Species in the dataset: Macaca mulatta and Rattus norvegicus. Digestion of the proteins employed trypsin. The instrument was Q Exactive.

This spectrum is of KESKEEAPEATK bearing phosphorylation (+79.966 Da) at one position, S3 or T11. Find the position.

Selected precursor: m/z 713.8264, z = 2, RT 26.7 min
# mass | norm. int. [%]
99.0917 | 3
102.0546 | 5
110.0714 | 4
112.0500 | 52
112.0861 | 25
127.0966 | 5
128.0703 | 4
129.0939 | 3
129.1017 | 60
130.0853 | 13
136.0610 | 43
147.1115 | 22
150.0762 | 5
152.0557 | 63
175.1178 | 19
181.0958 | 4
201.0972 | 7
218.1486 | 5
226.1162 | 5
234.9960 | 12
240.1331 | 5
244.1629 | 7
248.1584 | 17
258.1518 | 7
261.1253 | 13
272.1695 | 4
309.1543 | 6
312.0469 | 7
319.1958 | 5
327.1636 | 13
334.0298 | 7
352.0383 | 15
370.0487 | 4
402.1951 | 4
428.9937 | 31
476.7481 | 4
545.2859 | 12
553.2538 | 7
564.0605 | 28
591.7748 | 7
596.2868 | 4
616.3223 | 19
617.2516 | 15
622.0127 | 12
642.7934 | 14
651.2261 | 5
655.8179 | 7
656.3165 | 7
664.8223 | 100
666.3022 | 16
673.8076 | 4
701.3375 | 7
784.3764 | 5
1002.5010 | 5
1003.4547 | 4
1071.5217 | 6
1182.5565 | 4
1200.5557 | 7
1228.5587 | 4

The peptide is KES[Phospho]KEEAPEATK, with the modification on S3. y2 at 248.1584, y5 at 545.2859 and y6 at 616.3223: consistent with S3, not with T11.

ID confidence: 99%
Annotated peaks: 102.0546 imm(E) | 129.1017 y1-H2O | 130.0853 y1-NH3 | 147.1115 y1 | 240.1331 b2-H2O | 248.1584 y2 | 319.1958 y3 | 327.1636 b3-H3PO4 | 545.2859 y5 | 591.7748 b11-H3PO4^2 | 616.3223 y6 | 784.3764 b7-H3PO4 | 1002.5010 y9 | 1071.5217 y10-H3PO4 | 1182.5565 b11-H3PO4 | 1200.5557 y11-H3PO4